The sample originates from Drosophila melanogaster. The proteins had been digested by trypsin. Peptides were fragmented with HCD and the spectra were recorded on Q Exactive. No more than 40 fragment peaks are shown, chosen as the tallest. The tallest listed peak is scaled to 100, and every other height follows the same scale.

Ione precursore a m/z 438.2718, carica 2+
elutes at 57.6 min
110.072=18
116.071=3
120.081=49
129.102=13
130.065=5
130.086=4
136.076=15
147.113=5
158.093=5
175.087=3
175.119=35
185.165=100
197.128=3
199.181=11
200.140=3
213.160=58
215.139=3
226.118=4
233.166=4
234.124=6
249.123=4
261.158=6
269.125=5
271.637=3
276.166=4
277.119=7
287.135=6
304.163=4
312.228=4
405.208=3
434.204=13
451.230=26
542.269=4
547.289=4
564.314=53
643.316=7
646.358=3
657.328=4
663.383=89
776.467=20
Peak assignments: 175.12 [y1 +R], 304.16 [y2 +E], 451.23 [y3 +F], 564.31 [y4 +L], 663.38 [y5 +V], 776.47 [y6 +L], 213.16 [b2 +VL], 312.23 [b3 +V], 158.09 [y1-NH3], 287.14 [y2-NH3], 434.20 [y3-NH3], 547.29 [y4-NH3], 646.36 [y5-NH3], 185.17 [a2], 233.17 [int(LF-CO)], 249.12 [int(FE-CO)], 261.16 [int(LF)], 277.12 [int(FE)], 120.08 [immonium F]
Proposed peptides:
* VLVLFER [99%]
Elemental formula: C42H70N10O10
Monoisotopic mass: 874.5276 Da
Error: +1.6 ppm
Cleavages seen: 6 of 6